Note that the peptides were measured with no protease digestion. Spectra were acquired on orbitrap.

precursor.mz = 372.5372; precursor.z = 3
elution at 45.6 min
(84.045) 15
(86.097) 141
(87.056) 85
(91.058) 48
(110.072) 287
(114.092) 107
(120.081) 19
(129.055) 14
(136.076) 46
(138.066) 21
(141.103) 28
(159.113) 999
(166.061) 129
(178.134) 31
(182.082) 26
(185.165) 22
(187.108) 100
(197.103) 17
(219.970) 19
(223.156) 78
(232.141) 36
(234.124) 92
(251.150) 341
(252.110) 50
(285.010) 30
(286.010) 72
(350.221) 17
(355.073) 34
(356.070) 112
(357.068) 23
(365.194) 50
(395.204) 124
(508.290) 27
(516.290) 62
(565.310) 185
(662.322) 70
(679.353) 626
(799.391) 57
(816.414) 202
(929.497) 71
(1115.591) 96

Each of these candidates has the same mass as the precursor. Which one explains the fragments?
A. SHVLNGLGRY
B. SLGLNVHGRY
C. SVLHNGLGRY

C, which is SVLHNGLGRY. Matched b and y ions by option: 5 for A, 2 for B and 8 for C.

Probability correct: 99%
Identified fragments:
- 86.097: imm(L/I)
- 87.056: imm(N)
- 110.072: imm(H)
- 136.076: imm(Y)
- 159.113: a2
- 182.082: y1
- 187.108: b2
- 223.156: internal-LH-CO
- 251.150: internal-LH
- 252.110: internal-HN
- 350.221: internal-VLH
- 365.194: internal-LHN
- 395.204: y3
- 508.290: y4
- 565.310: y5
- 662.322: y6-NH3
- 679.353: y6
- 799.391: y7-NH3
- 816.414: y7
- 929.497: y8